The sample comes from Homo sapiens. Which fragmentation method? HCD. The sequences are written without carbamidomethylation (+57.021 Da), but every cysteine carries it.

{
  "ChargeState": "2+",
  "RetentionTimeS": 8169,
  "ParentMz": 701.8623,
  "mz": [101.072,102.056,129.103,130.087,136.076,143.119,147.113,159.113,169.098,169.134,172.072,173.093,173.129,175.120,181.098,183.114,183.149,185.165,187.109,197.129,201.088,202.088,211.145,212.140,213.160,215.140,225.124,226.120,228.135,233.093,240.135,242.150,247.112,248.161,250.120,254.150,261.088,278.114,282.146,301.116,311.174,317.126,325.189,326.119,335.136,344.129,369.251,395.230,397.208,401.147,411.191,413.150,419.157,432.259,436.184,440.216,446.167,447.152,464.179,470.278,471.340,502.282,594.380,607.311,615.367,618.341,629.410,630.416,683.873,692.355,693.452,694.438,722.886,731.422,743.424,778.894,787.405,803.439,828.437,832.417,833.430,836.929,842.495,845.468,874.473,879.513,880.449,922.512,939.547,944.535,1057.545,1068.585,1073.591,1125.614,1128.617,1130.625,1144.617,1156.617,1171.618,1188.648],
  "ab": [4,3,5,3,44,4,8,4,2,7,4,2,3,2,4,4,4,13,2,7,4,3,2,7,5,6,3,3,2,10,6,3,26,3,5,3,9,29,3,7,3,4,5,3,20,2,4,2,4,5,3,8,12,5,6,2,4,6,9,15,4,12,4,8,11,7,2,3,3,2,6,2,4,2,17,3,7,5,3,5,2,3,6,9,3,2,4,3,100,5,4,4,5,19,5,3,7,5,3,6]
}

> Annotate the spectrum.
101.07 → immonium Q
102.06 → immonium E
136.08 → immonium Y
169.13 → internal-PV-CO
172.07 → internal-NG
197.13 → internal-PV
228.14 → internal-VQ
242.15 → internal-QI
247.11 → y_2
250.12 → a_2
261.09 → b_2-NH3
278.11 → b_2
301.12 → internal-NGE
317.13 → b_3-H2O
325.19 → internal-PVQ
335.14 → b_3
436.18 → a_4
446.17 → b_4-H2O
447.15 → b_4-NH3
464.18 → b_4
470.28 → y_8^2+
502.28 → y_4
615.37 → y_5
743.42 → y_6
842.50 → y_7
922.51 → y_8-NH3
939.55 → y_8
1057.55 → b_9
1068.59 → y_9
1125.61 → y_10
1128.62 → a_10
1156.62 → b_10

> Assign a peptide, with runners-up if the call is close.
YNGEPVQIRVPM (0.99)

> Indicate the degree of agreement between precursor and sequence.
Taking 701.8610 as the calculated m/z, the error equals +1.8 ppm.

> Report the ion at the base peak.
m/z 939.547 is y_8: the last 8 residues (PVQIRVPM), charge 1+.

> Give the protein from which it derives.
Villin-1 (VIL1, P09327), residues 470 to 481.